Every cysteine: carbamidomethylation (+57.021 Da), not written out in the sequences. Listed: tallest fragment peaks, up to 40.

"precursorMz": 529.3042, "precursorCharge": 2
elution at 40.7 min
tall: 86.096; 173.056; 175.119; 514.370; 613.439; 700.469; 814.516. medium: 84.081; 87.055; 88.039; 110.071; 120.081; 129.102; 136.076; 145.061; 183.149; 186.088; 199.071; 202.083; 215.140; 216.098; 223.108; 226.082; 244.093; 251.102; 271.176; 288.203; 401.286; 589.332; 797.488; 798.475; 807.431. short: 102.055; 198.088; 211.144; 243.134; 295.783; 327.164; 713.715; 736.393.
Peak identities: 173.056 is b2+, 514.370 is y4+, 86.096 is immonium L/I, 700.469 is y6+, 814.516 is y7+, 613.439 is y5+, 175.119 is y1+, 244.093 is b3+, 401.286 is y3+, 145.061 is a2+, 288.203 is y2+, 88.039 is a1+, 797.488 is y7-NH3+, 87.055 is immonium N, 202.083 is int NS, 271.176 is y2-NH3+, 216.098 is a3+, 186.088 is int AN, 226.082 is b3-H2O+
Suggested sequence: DGANSVLILR 0.99
Chemical formula: C45H80N14O15; Mass error: +1.0 ppm; Intensity explained: 77%; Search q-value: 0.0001

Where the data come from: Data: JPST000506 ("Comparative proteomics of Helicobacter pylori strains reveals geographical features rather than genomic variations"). Sample conditions: organism: Helicobacter pylori. Digestion enzyme: trypsin.